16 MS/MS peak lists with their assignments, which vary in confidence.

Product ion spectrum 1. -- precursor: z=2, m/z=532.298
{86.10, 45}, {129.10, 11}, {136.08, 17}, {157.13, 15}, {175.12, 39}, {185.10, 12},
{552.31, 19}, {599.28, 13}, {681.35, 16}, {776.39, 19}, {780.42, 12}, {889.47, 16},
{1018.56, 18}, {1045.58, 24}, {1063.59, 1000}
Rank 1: (fo)-RVVETYIR
Est. probability: 70%
Could also be: something else, probability 30%
Fragment assignments:
Imm-L/I	86.10
Imm-Y	136.08
y1	175.12
b1	185.10
y4	552.31
y5	681.35
b6	776.39
y6	780.42
b7	889.47
prec	1063.59

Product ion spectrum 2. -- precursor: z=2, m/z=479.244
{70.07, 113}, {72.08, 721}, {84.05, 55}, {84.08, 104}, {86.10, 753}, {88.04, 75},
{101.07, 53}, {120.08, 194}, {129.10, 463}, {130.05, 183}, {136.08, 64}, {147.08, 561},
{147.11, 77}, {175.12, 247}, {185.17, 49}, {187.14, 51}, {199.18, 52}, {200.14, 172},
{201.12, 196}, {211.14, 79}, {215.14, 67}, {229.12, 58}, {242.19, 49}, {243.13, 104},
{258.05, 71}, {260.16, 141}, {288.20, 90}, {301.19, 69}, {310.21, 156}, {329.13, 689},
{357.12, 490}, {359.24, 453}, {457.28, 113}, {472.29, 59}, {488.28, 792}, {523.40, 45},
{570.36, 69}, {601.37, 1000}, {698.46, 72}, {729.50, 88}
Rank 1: C(pyrocam)GGVLEAIR
Est. probability: 70%
Could also be: something else, probability 30%
Fragment assignments:
Imm-V	72.08
Imm-E-H2O	84.05
Imm-L/I	86.10
y1	175.12
LE-CO internal	215.14
LE internal	243.13
b3	258.05
y2	288.20
y5²⁺	301.19
a4	329.13
b4	357.12
y3	359.24
y4	488.28
y5	601.37

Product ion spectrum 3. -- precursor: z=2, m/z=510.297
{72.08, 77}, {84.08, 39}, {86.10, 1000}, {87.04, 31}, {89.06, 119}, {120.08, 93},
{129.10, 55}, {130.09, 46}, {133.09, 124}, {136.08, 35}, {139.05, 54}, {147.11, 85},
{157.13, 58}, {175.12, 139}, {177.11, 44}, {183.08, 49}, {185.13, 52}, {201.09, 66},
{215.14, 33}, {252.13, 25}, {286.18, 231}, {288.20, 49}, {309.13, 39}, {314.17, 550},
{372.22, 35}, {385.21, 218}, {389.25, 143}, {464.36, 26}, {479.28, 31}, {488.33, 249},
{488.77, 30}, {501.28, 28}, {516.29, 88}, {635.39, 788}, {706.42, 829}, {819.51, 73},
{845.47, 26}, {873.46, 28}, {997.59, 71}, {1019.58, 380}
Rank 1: (fo)-TALAFVTLR
Est. probability: 90%
Could also be: none close
Fragment assignments:
Imm-V	72.08
Imm-L/I	86.10
Imm-F	120.08
AL-CO internal	157.13
y1	175.12
b2-H2O	183.08
AL internal	185.13
b2	201.09
TL internal	215.14
a3	286.18
y2	288.20
b3	314.17
y3-NH3	372.22
b4	385.21
y3	389.25
y5	635.39
y6	706.42
y7	819.51
prec	1019.58

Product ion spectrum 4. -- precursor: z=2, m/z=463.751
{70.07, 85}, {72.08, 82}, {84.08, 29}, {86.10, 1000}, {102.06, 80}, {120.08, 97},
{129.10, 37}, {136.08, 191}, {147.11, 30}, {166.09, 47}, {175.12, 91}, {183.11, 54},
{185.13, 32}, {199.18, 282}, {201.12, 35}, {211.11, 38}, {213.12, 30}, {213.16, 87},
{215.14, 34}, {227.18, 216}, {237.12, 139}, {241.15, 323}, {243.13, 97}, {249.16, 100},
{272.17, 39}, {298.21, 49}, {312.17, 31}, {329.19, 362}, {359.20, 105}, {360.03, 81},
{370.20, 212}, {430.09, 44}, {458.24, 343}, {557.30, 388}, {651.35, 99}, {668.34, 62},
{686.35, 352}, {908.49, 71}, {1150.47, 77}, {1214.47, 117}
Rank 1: (fo)-VIEVEGPR
Est. probability: 85%
Could also be: something else, probability 15%
Fragment assignments:
Imm-P	70.07
Imm-V	72.08
Imm-L/I	86.10
Imm-E	102.06
y1	175.12
a2	213.16
IE-CO internal	215.14
b2	241.15
IE internal	243.13
y2	272.17
y3-NH3	312.17
y3	329.19
b3	370.20
y4	458.24
y5	557.30
y6-H2O	668.34
y6	686.35

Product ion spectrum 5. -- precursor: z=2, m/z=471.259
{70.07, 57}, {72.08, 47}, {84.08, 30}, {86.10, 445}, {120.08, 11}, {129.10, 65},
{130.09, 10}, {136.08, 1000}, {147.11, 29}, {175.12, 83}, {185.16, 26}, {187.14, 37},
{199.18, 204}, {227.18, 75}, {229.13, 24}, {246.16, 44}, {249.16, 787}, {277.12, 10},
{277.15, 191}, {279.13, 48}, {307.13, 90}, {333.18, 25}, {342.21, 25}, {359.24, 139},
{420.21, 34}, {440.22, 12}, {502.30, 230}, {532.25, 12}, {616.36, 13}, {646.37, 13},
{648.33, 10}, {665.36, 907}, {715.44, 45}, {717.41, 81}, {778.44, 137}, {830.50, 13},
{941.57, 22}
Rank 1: YLYE(me)IAR
Est. probability: 90%
Could also be: none close
Fragment assignments:
Imm-L/I	86.10
Imm-Y	136.08
y1	175.12
y2-NH3	229.13
y2	246.16
a2	249.16
b2	277.15
YE(me)-CO internal	279.13
YE(me) internal	307.13
y5²⁺	333.18
y3-NH3	342.21
y3	359.24
LYE(me) internal	420.21
b3	440.22
y4	502.30
y5-NH3	648.33
y5	665.36
y6	778.44

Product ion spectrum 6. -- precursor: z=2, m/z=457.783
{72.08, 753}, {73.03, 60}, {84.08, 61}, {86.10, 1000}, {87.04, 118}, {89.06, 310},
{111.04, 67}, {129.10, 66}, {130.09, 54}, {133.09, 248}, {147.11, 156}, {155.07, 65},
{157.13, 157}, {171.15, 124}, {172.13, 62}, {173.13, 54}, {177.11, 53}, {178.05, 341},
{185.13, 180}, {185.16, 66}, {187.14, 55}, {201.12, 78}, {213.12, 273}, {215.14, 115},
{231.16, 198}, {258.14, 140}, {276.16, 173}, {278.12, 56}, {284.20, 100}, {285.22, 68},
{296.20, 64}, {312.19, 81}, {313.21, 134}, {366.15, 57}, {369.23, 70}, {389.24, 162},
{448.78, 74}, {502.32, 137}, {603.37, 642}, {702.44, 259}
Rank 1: (fo)-ALVTLIEK
Est. probability: 85%
Could also be: something else, probability 15%
Fragment assignments:
Imm-V	72.08
Imm-K-NH3	84.08
Imm-L/I	86.10
y1-H2O	129.10
y1-NH3	130.09
y1	147.11
VT-CO internal	173.13
a2	185.13
TL-CO internal	187.14
VT internal	201.12
b2	213.12
TL internal	215.14
y2-H2O	258.14
y2	276.16
a3	284.20
b3	312.19
y3	389.24
prec-H2O²⁺	448.78
y4	502.32
y5	603.37
y6	702.44

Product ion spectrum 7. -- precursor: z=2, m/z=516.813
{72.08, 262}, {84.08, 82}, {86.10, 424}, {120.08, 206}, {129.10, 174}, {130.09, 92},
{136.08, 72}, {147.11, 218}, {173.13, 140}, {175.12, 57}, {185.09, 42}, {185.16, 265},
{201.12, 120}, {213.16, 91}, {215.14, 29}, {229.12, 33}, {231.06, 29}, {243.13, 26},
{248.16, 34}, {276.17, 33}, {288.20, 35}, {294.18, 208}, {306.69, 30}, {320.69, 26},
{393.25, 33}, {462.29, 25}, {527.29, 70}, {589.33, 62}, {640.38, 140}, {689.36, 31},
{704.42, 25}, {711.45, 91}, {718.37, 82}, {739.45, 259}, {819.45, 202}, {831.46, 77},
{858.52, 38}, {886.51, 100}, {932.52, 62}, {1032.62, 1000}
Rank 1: (fo)-RLQTIVFK
Est. probability: 40%
Could also be: RLQT(fo)IVFK, probability 35%; something else, probability 25%
Fragment assignments (best match):
Imm-V	72.08
Imm-K-NH3	84.08
Imm-L/I	86.10
Imm-F	120.08
y1-H2O	129.10
y1-NH3	130.09
y1	147.11
IV-CO internal	185.16
IV internal	213.16
TI internal	215.14
y2-H2O	276.17
y2	294.18
b5²⁺	320.69
y3	393.25
b4	527.29
b5	640.38
a6	711.45
b6	739.45
a7	858.52
b7	886.51
prec	1032.62

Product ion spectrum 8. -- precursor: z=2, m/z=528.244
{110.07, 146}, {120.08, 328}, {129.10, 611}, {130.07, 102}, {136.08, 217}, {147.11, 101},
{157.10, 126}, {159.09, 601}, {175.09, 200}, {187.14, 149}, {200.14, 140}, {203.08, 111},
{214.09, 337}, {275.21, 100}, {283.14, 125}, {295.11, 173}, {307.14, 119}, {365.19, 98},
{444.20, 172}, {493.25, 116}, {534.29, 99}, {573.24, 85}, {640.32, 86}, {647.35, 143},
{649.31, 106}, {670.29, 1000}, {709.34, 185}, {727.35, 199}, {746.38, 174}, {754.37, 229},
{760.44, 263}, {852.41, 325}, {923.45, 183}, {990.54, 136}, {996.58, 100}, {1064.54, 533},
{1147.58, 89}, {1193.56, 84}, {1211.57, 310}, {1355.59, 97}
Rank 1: MAGSFDEVAK via the M+1 peak
Est. probability: 55%
Could also be: something else, probability 45%
Fragment assignments:
Imm-F	120.08
y1-H2O	129.10
y1	147.11
a2	175.09
y2-H2O	200.14
b2	203.08
y8	852.41
y9	923.45

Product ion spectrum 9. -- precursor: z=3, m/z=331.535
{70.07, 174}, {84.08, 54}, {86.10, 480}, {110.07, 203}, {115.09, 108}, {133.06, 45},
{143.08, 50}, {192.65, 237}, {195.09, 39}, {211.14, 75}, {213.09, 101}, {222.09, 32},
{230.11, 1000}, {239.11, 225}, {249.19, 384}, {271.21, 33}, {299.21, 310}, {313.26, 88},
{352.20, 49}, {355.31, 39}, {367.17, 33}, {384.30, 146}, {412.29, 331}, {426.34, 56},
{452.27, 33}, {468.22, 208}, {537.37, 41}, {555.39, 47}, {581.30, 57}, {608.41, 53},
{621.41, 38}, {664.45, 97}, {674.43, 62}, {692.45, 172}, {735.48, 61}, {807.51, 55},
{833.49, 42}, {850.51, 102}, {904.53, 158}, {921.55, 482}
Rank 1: no confident match

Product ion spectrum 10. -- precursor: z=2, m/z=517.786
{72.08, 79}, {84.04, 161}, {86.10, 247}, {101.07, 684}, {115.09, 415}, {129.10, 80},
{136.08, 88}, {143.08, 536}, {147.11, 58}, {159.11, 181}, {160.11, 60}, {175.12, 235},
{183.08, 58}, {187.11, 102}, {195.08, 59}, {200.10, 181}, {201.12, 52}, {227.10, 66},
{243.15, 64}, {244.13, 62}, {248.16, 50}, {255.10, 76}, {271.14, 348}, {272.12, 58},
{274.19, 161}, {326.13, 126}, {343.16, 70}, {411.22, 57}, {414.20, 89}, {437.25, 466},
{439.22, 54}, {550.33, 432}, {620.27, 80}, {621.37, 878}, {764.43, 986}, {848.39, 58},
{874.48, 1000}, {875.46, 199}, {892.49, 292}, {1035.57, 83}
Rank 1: AAQE(me)ALYVR
Est. probability: 90%
Could also be: none close
Fragment assignments:
Imm-V	72.08
Imm-Q-NH3	84.04
Imm-L/I	86.10
Imm-Q	101.07
a2	115.09
Imm-Y	136.08
b2	143.08
y1	175.12
AQ internal	200.10
a3	243.15
QE(me)-CO internal	244.13
b3	271.14
QE(me) internal	272.12
y2	274.19
AQE(me) internal	343.16
b4	414.20
y3	437.25
y4	550.33
y5	621.37
y6	764.43
y7-H2O	874.48
y7-NH3	875.46
y7	892.49

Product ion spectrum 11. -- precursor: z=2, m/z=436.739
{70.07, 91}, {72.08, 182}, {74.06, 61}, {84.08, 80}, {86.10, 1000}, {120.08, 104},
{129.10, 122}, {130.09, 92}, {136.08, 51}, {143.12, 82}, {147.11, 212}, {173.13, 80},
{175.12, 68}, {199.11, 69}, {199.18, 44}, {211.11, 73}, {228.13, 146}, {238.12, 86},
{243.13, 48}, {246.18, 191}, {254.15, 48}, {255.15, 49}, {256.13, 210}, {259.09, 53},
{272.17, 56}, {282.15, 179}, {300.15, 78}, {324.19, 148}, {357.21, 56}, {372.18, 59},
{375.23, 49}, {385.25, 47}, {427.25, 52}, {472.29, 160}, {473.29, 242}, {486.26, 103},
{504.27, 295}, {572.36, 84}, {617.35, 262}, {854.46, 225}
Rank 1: (fo)-NLLEEVK
Est. probability: 85%
Could also be: something else, probability 15%
Fragment assignments:
Imm-V	72.08
Imm-K-NH3	84.08
Imm-L/I	86.10
y1-H2O	129.10
y1-NH3	130.09
y1	147.11
a2	228.13
b2-H2O	238.12
LE internal	243.13
y2	246.18
b2	256.13
EE internal	259.09
y3-H2O	357.21
LEE internal	372.18
y3	375.23
y4-H2O	486.26
y4	504.27
y5	617.35

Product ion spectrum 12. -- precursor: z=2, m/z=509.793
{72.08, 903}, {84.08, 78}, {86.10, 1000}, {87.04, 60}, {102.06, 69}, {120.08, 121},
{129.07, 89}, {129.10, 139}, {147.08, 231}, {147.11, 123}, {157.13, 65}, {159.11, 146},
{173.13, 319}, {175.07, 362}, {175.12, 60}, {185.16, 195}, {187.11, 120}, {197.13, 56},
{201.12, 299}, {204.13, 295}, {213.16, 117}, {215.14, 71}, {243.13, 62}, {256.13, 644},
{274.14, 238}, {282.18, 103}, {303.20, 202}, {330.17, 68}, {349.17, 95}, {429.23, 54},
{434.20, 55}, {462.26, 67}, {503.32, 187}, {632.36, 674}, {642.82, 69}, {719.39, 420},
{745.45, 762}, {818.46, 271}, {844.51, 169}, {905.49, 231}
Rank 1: SSVLESIVGK
Est. probability: 90%
Could also be: none close
Fragment assignments:
Imm-V	72.08
Imm-K-NH3	84.08
Imm-L/I	86.10
Imm-E	102.06
y1-H2O	129.10
a2	147.08
y1	147.11
SI-CO internal	173.13
b2	175.07
VL-CO internal	185.16
y2-NH3	187.11
SI internal	201.12
y2	204.13
VL internal	213.16
LE-CO internal	215.14
LE internal	243.13
b3-H2O	256.13
b3	274.14
y3	303.20
LES internal	330.17
SVLE internal	429.23
y5	503.32
y6	632.36
y7	745.45
y8	844.51

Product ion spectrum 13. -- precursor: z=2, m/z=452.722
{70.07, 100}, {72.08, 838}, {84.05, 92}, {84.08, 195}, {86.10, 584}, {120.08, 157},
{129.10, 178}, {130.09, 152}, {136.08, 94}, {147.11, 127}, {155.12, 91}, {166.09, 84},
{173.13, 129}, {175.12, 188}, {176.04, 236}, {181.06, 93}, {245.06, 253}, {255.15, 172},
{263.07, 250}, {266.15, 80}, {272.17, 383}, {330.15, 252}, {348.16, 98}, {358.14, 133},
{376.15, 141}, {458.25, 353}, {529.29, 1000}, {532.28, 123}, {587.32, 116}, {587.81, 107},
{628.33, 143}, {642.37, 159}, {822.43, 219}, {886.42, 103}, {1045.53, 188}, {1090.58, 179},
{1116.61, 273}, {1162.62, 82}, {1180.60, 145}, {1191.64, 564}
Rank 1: (fo)-M(ox)SIAWPR
Est. probability: 85%
Could also be: something else, probability 15%
Fragment assignments:
Imm-P	70.07
Imm-L/I	86.10
y1	175.12
b1	176.04
b2-H2O	245.06
y2-NH3	255.15
b2	263.07
y2	272.17
a3	348.16
b3-H2O	358.14
b3	376.15
y3	458.25
y4	529.29
y5	642.37

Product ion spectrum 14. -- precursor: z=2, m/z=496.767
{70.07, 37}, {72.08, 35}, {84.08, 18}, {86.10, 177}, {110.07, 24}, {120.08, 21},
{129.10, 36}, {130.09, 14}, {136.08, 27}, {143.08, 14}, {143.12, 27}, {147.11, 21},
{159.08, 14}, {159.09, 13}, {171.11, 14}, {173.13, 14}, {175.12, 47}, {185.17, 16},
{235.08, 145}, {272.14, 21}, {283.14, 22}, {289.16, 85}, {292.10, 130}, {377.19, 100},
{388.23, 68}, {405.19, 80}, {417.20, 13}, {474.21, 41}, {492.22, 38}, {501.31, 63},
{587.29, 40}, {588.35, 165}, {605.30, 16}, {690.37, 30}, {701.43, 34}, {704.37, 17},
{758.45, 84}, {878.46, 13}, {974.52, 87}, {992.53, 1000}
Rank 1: HN(-nh3)GLSLVGGR
Est. probability: 75%
Could also be: something else, probability 25%
Fragment assignments:
Imm-V	72.08
Imm-L/I	86.10
Imm-H	110.07
GL-CO internal	143.12
GL internal	171.11
y1	175.12
b2	235.08
y3-NH3	272.14
y3	289.16
b3	292.10
a4	377.19
y4	388.23
b4	405.19
b5-H2O	474.21
b5	492.22
y5	501.31
b6-H2O	587.29
y6	588.35
b6	605.30
y7	701.43
b7	704.37
y8	758.45
prec	992.53

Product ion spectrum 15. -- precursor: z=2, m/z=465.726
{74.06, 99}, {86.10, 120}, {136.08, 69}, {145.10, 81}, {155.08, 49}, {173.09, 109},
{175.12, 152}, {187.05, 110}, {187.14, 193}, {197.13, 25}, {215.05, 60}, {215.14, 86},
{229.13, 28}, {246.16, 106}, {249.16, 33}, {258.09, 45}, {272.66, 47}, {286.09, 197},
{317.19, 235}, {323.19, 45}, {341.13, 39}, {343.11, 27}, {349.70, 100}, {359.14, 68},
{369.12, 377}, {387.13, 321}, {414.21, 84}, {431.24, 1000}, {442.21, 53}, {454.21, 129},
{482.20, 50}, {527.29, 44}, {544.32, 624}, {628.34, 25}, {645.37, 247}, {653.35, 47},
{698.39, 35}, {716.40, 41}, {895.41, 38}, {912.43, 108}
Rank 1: C(pyrocam)AATLNAAR
Est. probability: 75%
Could also be: something else, probability 25%
Fragment assignments:
Imm-T	74.06
Imm-L/I	86.10
AT-CO internal	145.10
AT-H2O internal	155.08
AT internal	173.09
y1	175.12
a2	187.05
TL-CO internal	187.14
TL-H2O internal	197.13
b2	215.05
TL internal	215.14
y2-NH3	229.13
y2	246.16
a3	258.09
y5²⁺	272.66
b3	286.09
y3	317.19
y6²⁺	323.19
y7-H2O²⁺	349.70
a4	359.14
b4-H2O	369.12
b4	387.13
y4-NH3	414.21
y4	431.24
b5-H2O	482.20
y5-NH3	527.29
y5	544.32
y6-NH3	628.34
y6	645.37
y7-H2O	698.39
y7	716.40

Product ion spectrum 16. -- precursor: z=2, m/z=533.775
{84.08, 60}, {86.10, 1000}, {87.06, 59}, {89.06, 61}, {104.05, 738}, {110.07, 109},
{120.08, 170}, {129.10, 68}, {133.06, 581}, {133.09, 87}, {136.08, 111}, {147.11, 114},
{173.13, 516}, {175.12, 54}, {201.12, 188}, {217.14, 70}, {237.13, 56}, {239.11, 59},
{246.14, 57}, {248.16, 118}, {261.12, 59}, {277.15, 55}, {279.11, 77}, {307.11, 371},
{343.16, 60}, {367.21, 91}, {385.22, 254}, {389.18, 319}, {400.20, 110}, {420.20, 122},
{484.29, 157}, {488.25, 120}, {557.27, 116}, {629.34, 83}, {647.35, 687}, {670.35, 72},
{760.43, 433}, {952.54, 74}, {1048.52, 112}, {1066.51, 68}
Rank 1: (fo)-FMIYVHTK
Est. probability: 80%
Could also be: something else, probability 20%
Fragment assignments:
Imm-K-NH3	84.08
Imm-L/I	86.10
Imm-M	104.05
Imm-H	110.07
Imm-F	120.08
y1-H2O	129.10
Imm-Y	136.08
y1	147.11
VH internal	237.13
HT internal	239.11
y2	248.16
b2	307.11
y3-H2O	367.21
y3	385.22
YVH internal	400.20
b3	420.20
y4	484.29
y5-H2O	629.34
y5	647.35
y6	760.43

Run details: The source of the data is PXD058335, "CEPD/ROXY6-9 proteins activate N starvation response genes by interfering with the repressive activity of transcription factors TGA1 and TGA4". Sample from Arabidopsis thaliana. For digestion, trypsin was used. Note that the instrument was Q Exactive HF. Fragment peaks have been charge-reduced to 1+ wherever their charge could be determined.